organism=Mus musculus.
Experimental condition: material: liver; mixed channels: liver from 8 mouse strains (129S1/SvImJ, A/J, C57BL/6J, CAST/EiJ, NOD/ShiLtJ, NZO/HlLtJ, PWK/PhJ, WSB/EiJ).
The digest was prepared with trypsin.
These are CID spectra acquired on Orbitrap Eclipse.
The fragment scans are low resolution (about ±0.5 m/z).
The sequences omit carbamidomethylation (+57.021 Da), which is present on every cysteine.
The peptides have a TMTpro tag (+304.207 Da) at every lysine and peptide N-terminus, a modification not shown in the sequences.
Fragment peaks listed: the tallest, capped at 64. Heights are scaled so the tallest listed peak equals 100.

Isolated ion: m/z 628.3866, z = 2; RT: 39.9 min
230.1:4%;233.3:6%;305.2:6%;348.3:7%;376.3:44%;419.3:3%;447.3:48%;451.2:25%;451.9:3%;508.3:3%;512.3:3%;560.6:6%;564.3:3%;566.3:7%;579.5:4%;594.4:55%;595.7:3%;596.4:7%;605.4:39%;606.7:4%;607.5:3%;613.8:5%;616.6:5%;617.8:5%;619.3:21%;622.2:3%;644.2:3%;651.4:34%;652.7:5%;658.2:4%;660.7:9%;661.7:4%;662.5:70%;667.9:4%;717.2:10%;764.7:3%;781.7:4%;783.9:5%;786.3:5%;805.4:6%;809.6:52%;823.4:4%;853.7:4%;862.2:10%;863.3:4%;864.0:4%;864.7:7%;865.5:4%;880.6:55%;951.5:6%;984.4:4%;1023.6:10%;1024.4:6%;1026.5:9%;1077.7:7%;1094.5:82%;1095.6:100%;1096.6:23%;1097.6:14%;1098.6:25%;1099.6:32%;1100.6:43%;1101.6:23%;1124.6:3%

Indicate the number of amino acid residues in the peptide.
It has 7 residues.

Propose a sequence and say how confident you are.
1) AAFGPGK (prob. 99%)

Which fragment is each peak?
y1 +K at 451.2; y2 +G at 508.3; y3 +P at 605.4; y4 +G at 662.5; y5 +F at 809.6; y6 +A at 880.6; b1 +A at 376.3; b2 +A at 447.3; b3 +F at 594.4; b4 +G at 651.4; b6 +PG at 805.4; a1 at 348.3; a2 at 419.3; a3 at 566.3; precursor-H2O^2 at 619.3

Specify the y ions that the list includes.
y1, y2, y3, y4, y5 and y6.

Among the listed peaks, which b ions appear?
b1, b2, b3, b4 and b6.

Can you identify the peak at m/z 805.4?
The ion b6 accounts for m/z 805.4: the first 6 residues (AAFGPG), charge 1+.

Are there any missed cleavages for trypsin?
No missed cleavages.